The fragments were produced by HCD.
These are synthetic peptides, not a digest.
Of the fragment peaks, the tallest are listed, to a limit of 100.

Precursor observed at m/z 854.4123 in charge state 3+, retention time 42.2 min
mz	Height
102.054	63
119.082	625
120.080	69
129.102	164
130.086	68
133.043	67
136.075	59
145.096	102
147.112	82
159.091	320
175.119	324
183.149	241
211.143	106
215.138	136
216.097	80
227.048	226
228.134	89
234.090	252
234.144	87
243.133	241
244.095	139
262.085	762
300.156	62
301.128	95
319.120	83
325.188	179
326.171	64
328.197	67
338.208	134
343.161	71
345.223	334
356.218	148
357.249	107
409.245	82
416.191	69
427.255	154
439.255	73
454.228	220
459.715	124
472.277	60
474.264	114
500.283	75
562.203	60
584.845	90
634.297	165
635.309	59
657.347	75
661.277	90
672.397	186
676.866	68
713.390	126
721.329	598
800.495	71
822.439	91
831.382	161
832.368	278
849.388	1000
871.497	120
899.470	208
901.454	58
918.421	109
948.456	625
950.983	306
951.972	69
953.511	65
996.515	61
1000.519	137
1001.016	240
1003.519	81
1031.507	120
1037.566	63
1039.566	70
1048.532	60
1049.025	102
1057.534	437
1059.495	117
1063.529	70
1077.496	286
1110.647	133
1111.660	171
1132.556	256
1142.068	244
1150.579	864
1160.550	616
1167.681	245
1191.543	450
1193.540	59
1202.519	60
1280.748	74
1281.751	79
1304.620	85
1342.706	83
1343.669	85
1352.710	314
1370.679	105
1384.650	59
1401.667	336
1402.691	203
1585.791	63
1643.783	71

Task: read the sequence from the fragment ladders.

Precursor: m/z 854.4123; charge: 3+; neutral mass: 2560.215 Da.

y ladder as read from the C-terminus, with water plus a proton (19.018) as the base:
y1 175.119: +156.101 = R
y3 345.223: +170.104 = a gap that may be A + V, or G + L/I (this step gives no order)
y4 474.264: +129.041 = E
y5 634.297: +160.033 = C(+57.02)
y6 721.329: +87.032 = S
y7 849.388: +128.059 = Q
y8 948.456: +99.068 = V
y9 1077.496: +129.040 = E
y10 1191.543: +114.047 = N
y11 1304.620: +113.077 = L/I
y12 1401.667: +97.047 = P
y14 1643.783: +242.116 = a gap that may be E + L/I, or N + Q (this step gives no order)
Step from the last y ion to MH+: 917.44 = a gap that this step does not resolve

Series: b; read from: N-terminus; start: a proton (1.007):
b2 262.085: +261.078 = a gap that may be C(+57.02) + T, or M(+15.99) + N (this step gives no order)
b4 562.203: +300.118 = a gap that may be H + Y, or N + W (this step gives no order)
b5 661.277: +99.074 = V
b7 918.421: +257.144 = a gap that may be E + K, or R + T (this step gives no order)
b8 1031.507: +113.086 = L/I
b9 1160.550: +129.043 = E
b11 1370.679: +210.129 = a gap that may be L/I + P (this step gives no order)

From these steps alone: [gap 261.078][gap 300.118]V[gap 257.144]LEPLNEVQSC[+57.0215]E[gap 170.104]R. Leu and Ile weigh the same, so both are written L.

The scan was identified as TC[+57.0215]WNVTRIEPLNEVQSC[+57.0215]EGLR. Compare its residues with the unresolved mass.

Gap 261.078 -> TC[+57.0215] (261.078)
Gap 300.118 -> WN (300.122)
Gap 257.144 -> TR (257.149)
Gap 170.104 -> GL (170.106)
The whole peptide comes to 2560.216 Da, against 2560.215 measured.

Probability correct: 99%
Annotated peaks: 102.054 (Imm-E), 133.043 (Imm-C(cam)), 159.091 (Imm-W), 175.119 (y1), 183.149 (PL-CO internal), 211.143 (PL internal), 215.138 (IE-CO internal), 216.097 (QS internal), 228.134 (LN internal), 234.090 (a2), 243.133 (IE internal), 262.085 (b2), 300.156 (EGL internal), 301.128 (WN internal), 325.188 (PLN internal), 328.197 (y3-NH3), 343.161 (NEV internal), 345.223 (y3), 416.191 (y7-H2O^2), 454.228 (EPLN internal), 459.715 (b7^2), 474.264 (y4), 500.283 (TRIE internal), 562.203 (b4), 634.297 (y5), 661.277 (b5), 721.329 (y6), 831.382 (y7-H2O), 832.368 (y7-NH3), 849.388 (y7), 918.421 (b7), 948.456 (y8), 950.983 (y16^2), 1000.519 (y17^2), 1001.016 (y17^2+i), 1031.507 (b8), 1048.532 (y18-H2O^2), 1049.025 (y18-NH3^2), 1057.534 (y18^2), 1059.495 (y9-H2O), 1077.496 (y9), 1132.556 (a9), 1142.068 (y19-NH3^2), 1150.579 (y19^2), 1160.550 (b9), 1191.543 (y10), 1304.620 (y11), 1370.679 (b11), 1384.650 (y12-NH3), 1401.667 (y12), 1643.783 (y14)